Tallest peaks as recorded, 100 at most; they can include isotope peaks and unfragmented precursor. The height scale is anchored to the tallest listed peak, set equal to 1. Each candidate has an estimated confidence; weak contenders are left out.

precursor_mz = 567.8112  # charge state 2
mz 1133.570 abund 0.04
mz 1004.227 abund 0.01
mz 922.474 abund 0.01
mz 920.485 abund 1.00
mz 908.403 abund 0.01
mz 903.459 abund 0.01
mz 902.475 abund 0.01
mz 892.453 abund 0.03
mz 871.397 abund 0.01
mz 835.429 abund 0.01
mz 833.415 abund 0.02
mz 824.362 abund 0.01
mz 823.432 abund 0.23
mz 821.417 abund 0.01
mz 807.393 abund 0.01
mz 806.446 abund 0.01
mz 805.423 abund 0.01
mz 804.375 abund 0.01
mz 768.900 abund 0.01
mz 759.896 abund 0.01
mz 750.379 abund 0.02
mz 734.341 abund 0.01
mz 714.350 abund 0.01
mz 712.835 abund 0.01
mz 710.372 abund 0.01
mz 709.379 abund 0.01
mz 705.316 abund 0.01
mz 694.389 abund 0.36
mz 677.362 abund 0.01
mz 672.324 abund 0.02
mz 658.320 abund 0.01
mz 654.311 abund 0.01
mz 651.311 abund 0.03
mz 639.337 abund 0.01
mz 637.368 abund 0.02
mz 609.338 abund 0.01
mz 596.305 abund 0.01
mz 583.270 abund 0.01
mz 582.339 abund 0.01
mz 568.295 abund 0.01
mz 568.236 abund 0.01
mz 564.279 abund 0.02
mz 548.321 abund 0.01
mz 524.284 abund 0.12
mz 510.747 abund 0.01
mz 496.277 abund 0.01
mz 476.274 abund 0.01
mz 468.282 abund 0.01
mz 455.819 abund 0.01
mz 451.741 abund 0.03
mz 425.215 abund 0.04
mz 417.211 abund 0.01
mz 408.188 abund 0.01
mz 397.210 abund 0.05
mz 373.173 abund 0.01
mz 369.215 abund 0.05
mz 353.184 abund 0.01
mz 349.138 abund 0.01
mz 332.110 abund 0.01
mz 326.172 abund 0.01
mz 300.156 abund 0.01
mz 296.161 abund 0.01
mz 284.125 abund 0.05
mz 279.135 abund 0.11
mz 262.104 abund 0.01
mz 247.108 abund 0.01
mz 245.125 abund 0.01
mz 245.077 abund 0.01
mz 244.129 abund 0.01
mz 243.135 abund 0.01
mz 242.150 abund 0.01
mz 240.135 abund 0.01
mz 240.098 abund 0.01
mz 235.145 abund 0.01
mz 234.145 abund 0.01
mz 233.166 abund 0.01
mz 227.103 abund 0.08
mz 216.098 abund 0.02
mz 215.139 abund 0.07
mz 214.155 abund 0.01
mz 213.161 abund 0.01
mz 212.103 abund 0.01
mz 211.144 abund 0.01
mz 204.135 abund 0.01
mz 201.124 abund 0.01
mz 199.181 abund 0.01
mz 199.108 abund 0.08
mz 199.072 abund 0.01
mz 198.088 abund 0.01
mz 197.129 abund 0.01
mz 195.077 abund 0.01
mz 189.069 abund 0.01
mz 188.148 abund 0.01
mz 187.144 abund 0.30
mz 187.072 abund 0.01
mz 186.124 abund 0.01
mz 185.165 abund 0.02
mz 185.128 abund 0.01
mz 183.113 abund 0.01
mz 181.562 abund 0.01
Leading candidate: TIPEGIVYSR - 0.99
PTMs: none
Chemical formula: C51H83N13O16
Calculated mass: 1133.6081 Da
Mass error: -0.2 ppm
Intensity explained: 78%
Bond coverage: 6 of 9
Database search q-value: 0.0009
Protein: Ribosome assembly factor MRT4 (MRT4, P33201)
Position in protein: 136-145
Protein's organism: Saccharomyces cerevisiae
Residues the ladder does not order: T1-I2, Y8-R10
Peak identities:
- IV-CO internal, 185.165
- EG internal, 187.072
- a2, 187.144
- a2 M+1, 188.148
- b2-H2O, 197.129
- PE-CO internal, 199.108
- IP internal, 211.144
- IV internal, 213.161
- b2, 215.139
- PE internal, 227.103
- y2-NH3, 245.125
- PEG internal, 284.125
- EGI internal, 300.156
- IPEG internal, 397.210
- y3-NH3, 408.188
- y3, 425.215
- y8-H2O++, 451.741
- PEGIV internal, 496.277
- y4, 524.284
- y5, 637.368
- y6-NH3, 677.362
- y6, 694.389
- y7-H2O, 805.423
- y7, 823.432
- y8-H2O, 902.475
- y8-NH3, 903.459
- y8, 920.485

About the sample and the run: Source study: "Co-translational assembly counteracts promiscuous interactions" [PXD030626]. Taxon: Saccharomyces cerevisiae. Sample conditions: material: affinity pull-down eluate. Cleaved with trypsin. MS instrument: Orbitrap Fusion Lumos. Fragment peaks have been charge-reduced to 1+ wherever their charge could be determined.